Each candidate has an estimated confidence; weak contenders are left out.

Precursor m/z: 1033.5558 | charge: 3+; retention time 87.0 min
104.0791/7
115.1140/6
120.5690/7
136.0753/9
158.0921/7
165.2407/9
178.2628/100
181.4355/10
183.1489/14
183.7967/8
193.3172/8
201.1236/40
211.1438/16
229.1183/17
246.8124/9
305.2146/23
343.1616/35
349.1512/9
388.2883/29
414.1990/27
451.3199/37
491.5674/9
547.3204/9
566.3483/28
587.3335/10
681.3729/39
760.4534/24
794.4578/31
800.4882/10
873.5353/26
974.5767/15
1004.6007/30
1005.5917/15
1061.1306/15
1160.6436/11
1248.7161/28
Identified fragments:
451.3199: y1
566.3483: y2
681.3729: y3
794.4578: y4
1004.6007: y6
1248.7161: y8
1061.1306: y13^2+
229.1183: b2
343.1616: b3
414.1990: b4
201.1236: a2
183.1489: int(LP-CO)
211.1438: int(LP)
349.1512: int(NAY)
760.4534: int(PTEK[TMTpro])
873.5353: int(PTEK[TMTpro]L)
136.0753: imm(Y)
305.2146: tag ion
Likeliest peptide: DINAYNGETPTEK[TMTpro]LPFPIIDDK[TMTpro]
Assignment confidence: probable, 90%
Modified residues: a TMTpro tag on K13 and a TMTpro tag on K22; Error: -0.4 ppm; Intensity explained: 62%; Bond coverage: 10 of 21; Protein: Peroxiredoxin-6 (Prdx6, O08709); Location: 85-106; Observed mass: 3097.646 Da

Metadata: The sample derives from Mus musculus. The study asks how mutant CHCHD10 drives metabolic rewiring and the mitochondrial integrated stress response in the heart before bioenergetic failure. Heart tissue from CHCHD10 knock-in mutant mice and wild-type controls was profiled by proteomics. Sample details: material: heart. Protease for the digest: trypsin. Fragmentation by HCD; spectra measured on Orbitrap Fusion Lumos.